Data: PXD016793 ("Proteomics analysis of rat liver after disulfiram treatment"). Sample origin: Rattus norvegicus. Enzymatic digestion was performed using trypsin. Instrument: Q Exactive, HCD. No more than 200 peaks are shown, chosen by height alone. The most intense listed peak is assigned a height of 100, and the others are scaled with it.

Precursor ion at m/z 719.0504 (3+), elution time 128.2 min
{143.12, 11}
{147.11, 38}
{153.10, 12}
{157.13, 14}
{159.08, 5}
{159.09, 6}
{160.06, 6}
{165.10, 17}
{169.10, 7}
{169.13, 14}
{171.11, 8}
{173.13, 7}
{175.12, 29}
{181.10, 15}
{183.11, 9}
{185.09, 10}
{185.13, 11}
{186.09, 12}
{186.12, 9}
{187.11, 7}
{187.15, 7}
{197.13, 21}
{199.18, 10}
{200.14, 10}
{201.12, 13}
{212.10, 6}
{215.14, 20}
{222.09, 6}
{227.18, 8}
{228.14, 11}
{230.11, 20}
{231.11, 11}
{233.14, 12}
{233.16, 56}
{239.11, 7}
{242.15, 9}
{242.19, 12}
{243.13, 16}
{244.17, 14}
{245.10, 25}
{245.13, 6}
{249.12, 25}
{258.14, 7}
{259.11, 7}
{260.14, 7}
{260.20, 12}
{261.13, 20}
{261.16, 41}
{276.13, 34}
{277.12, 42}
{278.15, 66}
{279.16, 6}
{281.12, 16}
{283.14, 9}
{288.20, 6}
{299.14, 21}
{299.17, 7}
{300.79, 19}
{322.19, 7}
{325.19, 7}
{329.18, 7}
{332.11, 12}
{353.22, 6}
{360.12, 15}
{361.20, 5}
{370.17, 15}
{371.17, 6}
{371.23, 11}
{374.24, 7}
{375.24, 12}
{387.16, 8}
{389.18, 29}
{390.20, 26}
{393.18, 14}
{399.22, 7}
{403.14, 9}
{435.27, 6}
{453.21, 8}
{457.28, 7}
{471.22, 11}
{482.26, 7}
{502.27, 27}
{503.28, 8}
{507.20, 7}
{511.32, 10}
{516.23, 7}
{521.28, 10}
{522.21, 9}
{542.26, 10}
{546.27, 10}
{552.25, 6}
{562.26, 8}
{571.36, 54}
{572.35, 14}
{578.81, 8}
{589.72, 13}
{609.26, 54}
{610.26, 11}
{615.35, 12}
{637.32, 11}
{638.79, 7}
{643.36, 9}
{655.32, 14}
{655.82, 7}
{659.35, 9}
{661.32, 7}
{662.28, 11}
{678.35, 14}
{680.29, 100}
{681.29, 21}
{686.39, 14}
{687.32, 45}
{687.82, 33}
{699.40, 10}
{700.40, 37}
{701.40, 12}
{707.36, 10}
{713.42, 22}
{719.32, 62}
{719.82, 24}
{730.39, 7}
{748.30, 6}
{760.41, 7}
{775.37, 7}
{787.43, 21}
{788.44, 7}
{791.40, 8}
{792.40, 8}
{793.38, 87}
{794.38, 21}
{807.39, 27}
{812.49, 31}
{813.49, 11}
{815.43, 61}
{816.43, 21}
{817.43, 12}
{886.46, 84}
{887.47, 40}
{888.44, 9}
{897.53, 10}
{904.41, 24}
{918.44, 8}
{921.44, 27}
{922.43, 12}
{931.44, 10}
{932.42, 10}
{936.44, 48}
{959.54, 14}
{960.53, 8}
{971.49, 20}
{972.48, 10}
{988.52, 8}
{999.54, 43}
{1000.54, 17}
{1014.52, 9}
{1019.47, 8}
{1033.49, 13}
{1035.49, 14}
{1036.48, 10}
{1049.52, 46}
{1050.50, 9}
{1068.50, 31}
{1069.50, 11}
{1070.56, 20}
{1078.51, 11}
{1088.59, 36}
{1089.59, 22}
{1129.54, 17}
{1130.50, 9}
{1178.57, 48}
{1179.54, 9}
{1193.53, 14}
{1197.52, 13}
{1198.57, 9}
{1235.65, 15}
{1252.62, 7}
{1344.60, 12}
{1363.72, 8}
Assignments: 175.12 -> y1 | 288.20 -> y2 | 375.24 -> y3 | 571.36 -> y5 | 700.40 -> y6 | 815.43 -> y7 | 886.46 -> y8 | 999.54 -> y9 | 261.13 -> b2 | 389.18 -> b3 | 502.27 -> b4 | 615.35 -> b5 | 686.39 -> b6 | 787.43 -> b7 | 457.28 -> y4-NH3 | 197.13 -> b2-CH4SO | 325.19 -> b3-CH4SO | 233.14 -> a2 | 281.12 -> int(PSN-H2O) | 299.14 -> int(PSN) | 299.17 -> int(NAL) | 370.17 -> int(PSNA) | 371.17 -> int(PSNA) M+1 | 503.28 -> b4 M+1 | 788.44 -> b7 M+1 | 816.43 -> y7 M+1 | 817.43 -> y7 M+2 | 887.47 -> y8 M+1 | 1000.54 -> y9 M+1
Proposed peptides: {"M(+15.99)LQLIATPSNALADEPVSIR": "very high"}
Precursor mass error: -2.8 ppm | Matched intensity: 22% | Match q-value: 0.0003 | Observed mass: 2154.129 Da